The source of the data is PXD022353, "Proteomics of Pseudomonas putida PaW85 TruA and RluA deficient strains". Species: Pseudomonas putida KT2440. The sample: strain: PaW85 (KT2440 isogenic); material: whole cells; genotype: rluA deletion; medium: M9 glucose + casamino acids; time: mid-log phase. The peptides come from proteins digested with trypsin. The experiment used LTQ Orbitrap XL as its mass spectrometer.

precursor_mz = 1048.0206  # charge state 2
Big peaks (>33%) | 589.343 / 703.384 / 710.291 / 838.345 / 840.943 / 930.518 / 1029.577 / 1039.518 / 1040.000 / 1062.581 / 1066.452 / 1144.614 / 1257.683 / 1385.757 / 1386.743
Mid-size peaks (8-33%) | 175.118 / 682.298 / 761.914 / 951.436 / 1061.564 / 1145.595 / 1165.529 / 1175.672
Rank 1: C[Pyro-carbamidomethyl]SAITGHQLDVQVNPAFVR (moderate, 65%)
Observed mass: 2094.027 Da
Annotation: [(175.118, "y1"), (589.343, "y5"), (682.298, "a7"), (703.384, "y6"), (710.291, "b7"), (761.914, "y13²⁺"), (838.345, "b8"), (840.943, "y15²⁺"), (930.518, "y8"), (951.436, "b9"), (1029.577, "y9"), (1039.518, "p-NH3²⁺"), (1066.452, "b10"), (1144.614, "y10"), (1165.529, "b11"), (1257.683, "y11"), (1385.757, "y12")]